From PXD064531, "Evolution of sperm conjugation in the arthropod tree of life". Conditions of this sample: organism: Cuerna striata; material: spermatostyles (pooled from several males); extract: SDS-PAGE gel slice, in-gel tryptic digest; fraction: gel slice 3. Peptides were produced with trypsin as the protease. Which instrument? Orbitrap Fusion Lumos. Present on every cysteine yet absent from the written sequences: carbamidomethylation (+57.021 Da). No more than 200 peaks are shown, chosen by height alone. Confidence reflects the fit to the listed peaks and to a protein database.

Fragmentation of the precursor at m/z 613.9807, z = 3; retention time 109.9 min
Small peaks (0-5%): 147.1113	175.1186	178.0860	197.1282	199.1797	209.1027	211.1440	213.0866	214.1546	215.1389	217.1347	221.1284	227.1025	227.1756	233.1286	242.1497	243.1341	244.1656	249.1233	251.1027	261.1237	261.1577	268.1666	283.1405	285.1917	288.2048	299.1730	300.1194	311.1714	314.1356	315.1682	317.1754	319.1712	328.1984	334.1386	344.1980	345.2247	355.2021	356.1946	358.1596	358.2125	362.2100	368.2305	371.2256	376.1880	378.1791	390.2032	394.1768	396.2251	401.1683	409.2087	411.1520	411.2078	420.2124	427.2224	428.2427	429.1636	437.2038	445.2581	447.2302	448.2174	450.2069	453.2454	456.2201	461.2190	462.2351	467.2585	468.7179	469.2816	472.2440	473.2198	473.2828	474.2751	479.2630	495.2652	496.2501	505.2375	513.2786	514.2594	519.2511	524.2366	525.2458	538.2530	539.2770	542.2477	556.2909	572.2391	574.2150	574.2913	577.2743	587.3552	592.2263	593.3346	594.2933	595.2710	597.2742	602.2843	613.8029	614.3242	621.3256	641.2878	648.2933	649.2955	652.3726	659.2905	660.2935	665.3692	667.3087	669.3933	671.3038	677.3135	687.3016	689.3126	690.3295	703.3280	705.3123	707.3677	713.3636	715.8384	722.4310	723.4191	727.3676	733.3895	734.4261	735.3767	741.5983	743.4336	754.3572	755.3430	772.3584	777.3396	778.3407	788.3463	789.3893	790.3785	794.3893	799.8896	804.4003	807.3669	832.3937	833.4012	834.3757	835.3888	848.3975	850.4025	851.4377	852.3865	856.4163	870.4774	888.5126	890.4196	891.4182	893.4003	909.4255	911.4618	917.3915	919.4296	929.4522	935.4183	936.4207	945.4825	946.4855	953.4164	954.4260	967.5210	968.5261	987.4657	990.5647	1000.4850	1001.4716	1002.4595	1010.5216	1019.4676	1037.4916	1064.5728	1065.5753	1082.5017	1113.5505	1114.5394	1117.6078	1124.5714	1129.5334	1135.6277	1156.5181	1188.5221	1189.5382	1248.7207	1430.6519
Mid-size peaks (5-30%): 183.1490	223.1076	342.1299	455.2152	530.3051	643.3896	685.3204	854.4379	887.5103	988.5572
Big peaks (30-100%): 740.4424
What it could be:
1. YSPDELFTFPLGQGIR - confident
Monoisotopic mass: 1838.9203 Da; Error: -0.0 ppm; Backbone bonds with an ion: 12 of 15; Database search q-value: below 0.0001; Residues the ladder does not order: Y1-S2, P3-E5
Peaks accounted for: y1 = 175.12, internal-PL-28 = 183.15, internal-PL = 211.14, internal-PD = 213.09, internal-EL-28 = 215.14, internal-FT-28 = 221.13, a2 = 223.11, internal-EL = 243.13, internal-FT = 249.12, b2 = 251.10, internal-LF = 261.16, internal-PLG = 268.17, y2 = 288.20, internal-LGQ = 299.17, internal-SPD = 300.12, y3-17 = 328.20, internal-PDE = 342.13, y3 = 345.22, internal-LGQG = 356.19, internal-DEL = 358.16, internal-FPL = 358.21, y7-17(2+) = 362.21, internal-ELF = 390.20, internal-PLGQ = 396.23, internal-SPDE = 429.16, internal-PLGQG = 453.25, internal-PDEL = 455.22, internal-PDEL M+1 = 456.22, y4 = 473.28, y5-17 = 513.28, y5 = 530.31, b5-18 = 574.22, b5 = 592.23, internal-PDELF = 602.28, y6 = 643.39, a6 = 677.31, b6-18 = 687.30, internal-PDELFT = 703.33, b6 = 705.31, y7-17 = 723.42, y7 = 740.44, b7-18 = 834.38, b7 = 852.39, y8-17 = 870.48, y8 = 887.51, y8 M+1 = 888.51, b8-18 = 935.42, b8-18 M+1 = 936.42, y9 = 988.56, y10-18 = 1117.61, y10 = 1135.63, y11 = 1248.72